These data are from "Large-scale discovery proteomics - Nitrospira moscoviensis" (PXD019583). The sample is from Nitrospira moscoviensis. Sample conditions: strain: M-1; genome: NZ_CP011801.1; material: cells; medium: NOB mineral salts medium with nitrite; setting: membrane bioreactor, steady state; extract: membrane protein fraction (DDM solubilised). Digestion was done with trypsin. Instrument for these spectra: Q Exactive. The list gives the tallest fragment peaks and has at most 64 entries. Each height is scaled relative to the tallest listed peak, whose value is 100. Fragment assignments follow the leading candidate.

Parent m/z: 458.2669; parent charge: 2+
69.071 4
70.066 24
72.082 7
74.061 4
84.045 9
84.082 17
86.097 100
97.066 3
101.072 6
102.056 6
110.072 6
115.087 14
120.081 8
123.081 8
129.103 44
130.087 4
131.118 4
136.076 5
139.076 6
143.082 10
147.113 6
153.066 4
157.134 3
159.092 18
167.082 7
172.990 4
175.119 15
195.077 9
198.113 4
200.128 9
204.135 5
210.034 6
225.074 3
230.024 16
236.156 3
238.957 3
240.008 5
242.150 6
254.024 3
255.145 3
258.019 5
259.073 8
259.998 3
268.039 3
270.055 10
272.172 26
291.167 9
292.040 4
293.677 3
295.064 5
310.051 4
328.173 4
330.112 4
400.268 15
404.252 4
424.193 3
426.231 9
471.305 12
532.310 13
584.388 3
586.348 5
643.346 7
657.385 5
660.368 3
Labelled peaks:
| m/z | ion |
|---|---|
| 86.10 | immonium L/I |
| 129.10 | y1-H2O |
| 84.08 | immonium K-NH3 |
| 115.09 | a2 |
| 532.31 | y6 |
| 143.08 | b2 |
| 291.17 | y3 |
| 84.05 | immonium Q-NH3 |
| 643.35 | y7-NH3 |
| 147.11 | y1 |
| 242.15 | int(GAL) |
| 101.07 | immonium Q |
| 204.14 | y2 |
| 130.09 | y1-NH3 |
| 404.25 | y4 |
| 660.37 | y7 |
Leading candidate: AALQGALSGK - 99%
Calculated mass: 914.5185 Da
Error: +0.8 ppm
Bonds covered: 7 of 9
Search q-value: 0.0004
Protein match: Large ribosomal subunit protein uL4 (rplD, A0A0K2G9L7)
Organism: Nitrospira moscoviensis